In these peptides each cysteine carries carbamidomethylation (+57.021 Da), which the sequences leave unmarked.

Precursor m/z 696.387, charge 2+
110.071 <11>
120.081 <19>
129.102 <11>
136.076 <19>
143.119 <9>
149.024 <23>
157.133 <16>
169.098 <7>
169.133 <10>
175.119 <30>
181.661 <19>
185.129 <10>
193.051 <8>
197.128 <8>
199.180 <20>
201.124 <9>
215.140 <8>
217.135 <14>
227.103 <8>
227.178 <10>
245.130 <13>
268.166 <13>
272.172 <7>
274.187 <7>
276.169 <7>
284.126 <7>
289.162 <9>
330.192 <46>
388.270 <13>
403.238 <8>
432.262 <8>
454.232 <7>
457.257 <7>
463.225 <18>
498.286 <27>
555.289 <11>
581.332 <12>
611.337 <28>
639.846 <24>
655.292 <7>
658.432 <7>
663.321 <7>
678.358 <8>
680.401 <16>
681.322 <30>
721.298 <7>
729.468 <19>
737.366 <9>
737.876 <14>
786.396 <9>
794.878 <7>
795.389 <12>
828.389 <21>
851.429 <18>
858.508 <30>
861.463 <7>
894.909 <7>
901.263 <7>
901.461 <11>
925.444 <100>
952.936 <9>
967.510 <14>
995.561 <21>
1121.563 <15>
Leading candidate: LGPEHEALIGTVR
Assignment confidence: 0.99
Also possible: n/a
Mods: none
Chemical formula: C61H102N18O19
Theoretical neutral mass: 1390.7569 Da
Organism: Mycobacterium tuberculosis
Precursor neutral mass: 1390.759 Da
Residues whose order the peaks leave open: G10-T11
Fragment assignments:
imm(H)	110.071
a2	143.119
y1	175.119
b3	268.166
y2	274.187
internal-GPE	284.126
y4	432.262
y9^2+	498.286
y11^2+	611.337
y12^2+	639.846
y6	658.432
b6	663.321
y7	729.468
y8	858.508
y9	995.561
Apparently also in the isolation window: LIADPAVATDPVPFYDEVR (3+, m/z 696.69): b2 227.178, b6 581.332, b7 680.401, y5 681.322, y6 828.389, y7 925.444, b10 967.510, y9 1121.563

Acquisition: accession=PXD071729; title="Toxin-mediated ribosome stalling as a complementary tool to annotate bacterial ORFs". Source species: Mycobacterium tuberculosis H37Rv. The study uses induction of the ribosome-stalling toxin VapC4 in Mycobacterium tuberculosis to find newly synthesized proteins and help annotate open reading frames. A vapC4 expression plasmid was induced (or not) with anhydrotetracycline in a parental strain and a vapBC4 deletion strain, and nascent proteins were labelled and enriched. Digestion of the proteins employed trypsin. Acquisition was done on Orbitrap Eclipse.